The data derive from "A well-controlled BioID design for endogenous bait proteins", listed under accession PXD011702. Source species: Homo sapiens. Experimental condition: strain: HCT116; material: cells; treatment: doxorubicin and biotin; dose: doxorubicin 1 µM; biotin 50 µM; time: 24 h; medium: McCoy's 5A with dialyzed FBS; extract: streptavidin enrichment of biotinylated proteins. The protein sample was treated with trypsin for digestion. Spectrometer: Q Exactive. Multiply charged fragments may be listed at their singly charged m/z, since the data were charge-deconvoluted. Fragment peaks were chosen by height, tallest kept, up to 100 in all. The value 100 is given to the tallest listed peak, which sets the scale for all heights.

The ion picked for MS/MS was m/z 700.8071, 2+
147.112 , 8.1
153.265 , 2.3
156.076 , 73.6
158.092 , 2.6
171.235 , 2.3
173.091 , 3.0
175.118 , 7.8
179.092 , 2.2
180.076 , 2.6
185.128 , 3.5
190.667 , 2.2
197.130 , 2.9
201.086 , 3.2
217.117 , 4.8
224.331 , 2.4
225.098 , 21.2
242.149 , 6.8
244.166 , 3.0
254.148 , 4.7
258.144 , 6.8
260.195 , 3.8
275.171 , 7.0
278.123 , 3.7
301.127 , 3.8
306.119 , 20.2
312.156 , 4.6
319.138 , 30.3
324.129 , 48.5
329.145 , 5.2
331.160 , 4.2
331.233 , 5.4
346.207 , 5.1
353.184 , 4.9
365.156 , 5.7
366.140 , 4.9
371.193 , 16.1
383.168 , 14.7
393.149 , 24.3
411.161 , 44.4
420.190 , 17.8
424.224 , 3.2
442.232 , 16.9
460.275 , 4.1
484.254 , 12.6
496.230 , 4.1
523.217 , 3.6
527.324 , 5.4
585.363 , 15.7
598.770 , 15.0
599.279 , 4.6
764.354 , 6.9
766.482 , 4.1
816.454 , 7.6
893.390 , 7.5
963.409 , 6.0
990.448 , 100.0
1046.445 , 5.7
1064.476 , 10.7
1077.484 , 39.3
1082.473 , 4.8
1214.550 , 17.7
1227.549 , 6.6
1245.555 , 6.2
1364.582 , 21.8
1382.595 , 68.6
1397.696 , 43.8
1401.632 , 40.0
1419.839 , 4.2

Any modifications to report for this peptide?
No modifications to list.

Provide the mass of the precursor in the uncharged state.
1399.600 Da. Working: subtract the proton mass 1.00728 from the m/z, then multiply by 2.

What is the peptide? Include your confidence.
* EGHSPEGSTVTYH: confident

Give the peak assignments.
156.076 y(1) | 225.098 int HS | 301.127 y(2)-H2O | 306.119 b(3)-H2O | 319.138 y(2) | 324.129 b(3) | 383.168 a(4) | 393.149 b(4)-H2O | 411.161 b(4) | 420.190 y(3) | 598.770 y(11)-H2O²⁺ | 764.354 y(7) | 893.390 y(8) | 963.409 b(10)-H2O | 990.448 y(9) | 1077.484 y(10) | 1082.473 b(11) | 1214.550 y(11)

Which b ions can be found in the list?
b3, b4 and b11.

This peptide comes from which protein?
Peroxisomal membrane protein PEX14 (PEX14, O75381), residues 279 to 291.